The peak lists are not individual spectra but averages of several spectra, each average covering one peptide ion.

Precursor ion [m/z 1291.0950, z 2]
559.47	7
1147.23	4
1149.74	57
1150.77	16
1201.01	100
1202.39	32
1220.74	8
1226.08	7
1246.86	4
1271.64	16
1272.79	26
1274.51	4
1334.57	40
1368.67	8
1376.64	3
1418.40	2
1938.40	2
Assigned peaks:
- y5, 559.47
- b10-H3PO4, 1220.74
- y13, 1376.64
Suggested sequence: (ac)-M(ox)ISRS(ph)YTN(deam)LLDLASGNFPVMGR
Confidence: unlikely
Could also be: (ac)-M(ox)IS(ph)RSYTN(deam)LLDLASGNFPVMGR [unlikely]; (ac)-M(ox)ISRSYT(ph)N(deam)LLDLASGNFPVMGR [unlikely]; (ac)-M(ox)ISRSYTNLLDLAS(ph)GN(deam)FPVMGR [unlikely]
Positional isomers that this scan does not fully resolve.

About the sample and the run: The sample comes from Arabidopsis thaliana. Precursor fragmentation: CID. Fragment tolerance: 0.5 m/z.